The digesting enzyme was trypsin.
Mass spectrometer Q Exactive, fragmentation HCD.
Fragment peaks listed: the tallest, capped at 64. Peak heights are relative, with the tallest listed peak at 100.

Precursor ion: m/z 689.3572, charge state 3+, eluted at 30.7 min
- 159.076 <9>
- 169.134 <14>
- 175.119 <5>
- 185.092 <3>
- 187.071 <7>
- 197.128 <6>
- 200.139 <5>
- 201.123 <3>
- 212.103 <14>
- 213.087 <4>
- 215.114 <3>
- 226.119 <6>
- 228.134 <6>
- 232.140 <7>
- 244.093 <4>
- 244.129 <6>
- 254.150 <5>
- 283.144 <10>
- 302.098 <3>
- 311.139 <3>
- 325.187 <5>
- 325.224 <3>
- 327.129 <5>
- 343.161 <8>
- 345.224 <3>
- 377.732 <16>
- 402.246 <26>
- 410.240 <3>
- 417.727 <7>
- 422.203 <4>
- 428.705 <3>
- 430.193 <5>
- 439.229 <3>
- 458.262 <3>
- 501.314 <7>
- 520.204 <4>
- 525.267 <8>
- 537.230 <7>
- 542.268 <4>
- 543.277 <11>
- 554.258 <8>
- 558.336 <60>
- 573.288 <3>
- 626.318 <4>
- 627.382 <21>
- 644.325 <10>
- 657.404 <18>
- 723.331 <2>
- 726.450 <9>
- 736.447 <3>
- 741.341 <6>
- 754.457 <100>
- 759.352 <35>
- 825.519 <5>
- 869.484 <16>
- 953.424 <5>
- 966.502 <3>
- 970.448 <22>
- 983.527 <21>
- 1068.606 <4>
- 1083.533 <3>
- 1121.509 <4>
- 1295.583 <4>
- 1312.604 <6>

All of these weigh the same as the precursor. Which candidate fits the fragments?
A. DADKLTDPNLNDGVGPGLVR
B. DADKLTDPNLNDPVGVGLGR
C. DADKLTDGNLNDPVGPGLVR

Best fit: B

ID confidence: 0.99
Labelled peaks:
- a2, 159.08
- internal PV-28, 169.13
- y1, 175.12
- internal DP-28, 185.09
- b2, 187.07
- internal PV, 197.13
- internal NL-28, 200.14
- internal PN, 212.10
- internal DP, 213.09
- y2-17, 215.11
- internal NL, 228.13
- y2, 232.14
- internal DK, 244.13
- internal PVG, 254.15
- b3, 302.10
- internal PNL, 325.19
- internal DPN, 327.13
- internal LND, 343.16
- y3, 345.22
- y8^2, 377.73
- y4, 402.25
- internal PVGVG, 410.24
- b8^2, 428.71
- b4, 430.19
- internal PNLN, 439.23
- internal DKLT, 458.26
- y5, 501.31
- b5-18, 525.27
- b10^2, 542.27
- b5, 543.28
- internal PNLND, 554.26
- y6, 558.34
- b6-18, 626.32
- b6, 644.33
- y7, 657.40
- b7-18, 741.34
- y8, 754.46
- b7, 759.35
- y9, 869.48
- b9-17, 953.42
- y10-17, 966.50
- b9, 970.45
- y10, 983.53
- b10, 1083.53
- b12-17, 1295.58
- b12, 1312.60